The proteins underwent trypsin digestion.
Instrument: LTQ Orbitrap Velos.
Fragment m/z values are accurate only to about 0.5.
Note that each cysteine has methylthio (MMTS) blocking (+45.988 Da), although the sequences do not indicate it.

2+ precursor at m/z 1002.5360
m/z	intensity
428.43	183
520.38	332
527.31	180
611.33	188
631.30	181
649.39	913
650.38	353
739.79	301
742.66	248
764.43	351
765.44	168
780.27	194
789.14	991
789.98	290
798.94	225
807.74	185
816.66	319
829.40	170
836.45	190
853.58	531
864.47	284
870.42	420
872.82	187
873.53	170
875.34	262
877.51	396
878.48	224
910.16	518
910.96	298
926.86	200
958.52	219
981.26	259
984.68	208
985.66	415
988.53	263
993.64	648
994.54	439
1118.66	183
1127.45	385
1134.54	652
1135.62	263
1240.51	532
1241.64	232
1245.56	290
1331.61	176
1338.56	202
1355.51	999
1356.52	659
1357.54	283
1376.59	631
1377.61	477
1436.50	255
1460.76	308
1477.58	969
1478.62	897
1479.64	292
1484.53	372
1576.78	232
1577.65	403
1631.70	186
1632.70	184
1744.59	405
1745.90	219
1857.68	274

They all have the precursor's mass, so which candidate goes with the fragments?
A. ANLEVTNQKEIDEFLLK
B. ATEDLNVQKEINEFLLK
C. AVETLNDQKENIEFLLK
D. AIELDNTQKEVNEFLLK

Answer: A (ANLEVTNQKEIDEFLLK).

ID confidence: 99%
Interpreted peaks: [(520.38, "y4"), (649.39, "y5"), (764.43, "y6"), (877.51, "y7"), (1134.54, "y9"), (1376.59, "y11"), (1477.58, "y12"), (739.79, "y12 2+"), (1576.78, "y13"), (789.14, "y13 2+"), (853.58, "y14 2+"), (910.16, "y15 2+"), (527.31, "b5"), (870.42, "b8"), (1127.45, "b10"), (1240.51, "b11"), (1355.51, "b12"), (1484.53, "b13"), (1631.70, "b14"), (1744.59, "b15"), (872.82, "b15 2+"), (1857.68, "b16"), (631.30, "y5-H2O"), (1245.56, "y10-NH3"), (611.33, "b6-NH3"), (981.26, "b9-NH3"), (1338.56, "b12-NH3"), (993.64, "prec-H2O 2+"), (650.38, "y5 iso1"), (765.44, "y6 iso1"), (878.48, "y7 iso1"), (1135.62, "y9 iso1"), (1241.64, "b11 iso1"), (1356.52, "b12 iso1"), (1377.61, "y11 iso1"), (1478.62, "y12 iso1"), (1632.70, "b14 iso1")]